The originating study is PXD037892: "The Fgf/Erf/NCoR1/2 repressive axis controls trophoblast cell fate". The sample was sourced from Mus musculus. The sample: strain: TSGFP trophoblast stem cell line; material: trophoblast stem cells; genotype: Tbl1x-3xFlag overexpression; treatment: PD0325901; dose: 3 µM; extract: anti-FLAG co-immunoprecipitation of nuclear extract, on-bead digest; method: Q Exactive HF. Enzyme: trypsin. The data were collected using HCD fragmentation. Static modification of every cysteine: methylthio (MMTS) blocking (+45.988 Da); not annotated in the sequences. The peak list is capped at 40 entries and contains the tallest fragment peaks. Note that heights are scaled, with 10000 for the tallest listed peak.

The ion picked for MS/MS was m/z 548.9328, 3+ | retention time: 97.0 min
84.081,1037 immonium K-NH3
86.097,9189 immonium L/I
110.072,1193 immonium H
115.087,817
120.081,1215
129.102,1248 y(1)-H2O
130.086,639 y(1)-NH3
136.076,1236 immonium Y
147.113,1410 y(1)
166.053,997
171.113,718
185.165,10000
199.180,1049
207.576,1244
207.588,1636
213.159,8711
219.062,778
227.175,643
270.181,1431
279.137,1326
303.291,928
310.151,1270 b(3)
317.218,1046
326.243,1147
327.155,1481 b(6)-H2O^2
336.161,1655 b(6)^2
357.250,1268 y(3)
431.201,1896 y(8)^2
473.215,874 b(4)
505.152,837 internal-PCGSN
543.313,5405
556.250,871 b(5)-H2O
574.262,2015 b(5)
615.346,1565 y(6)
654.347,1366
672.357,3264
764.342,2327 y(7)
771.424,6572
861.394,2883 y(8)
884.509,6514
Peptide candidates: {"TAHYTPLPCGSNPLK": 0.99}
Modifications: only the fixed ones
Monoisotopic mass: 1643.7800 Da
Precursor mass error: -2.1 ppm
Share of listed intensity explained: 38%
Cleavages seen: 9 of 14
Organism: Mus musculus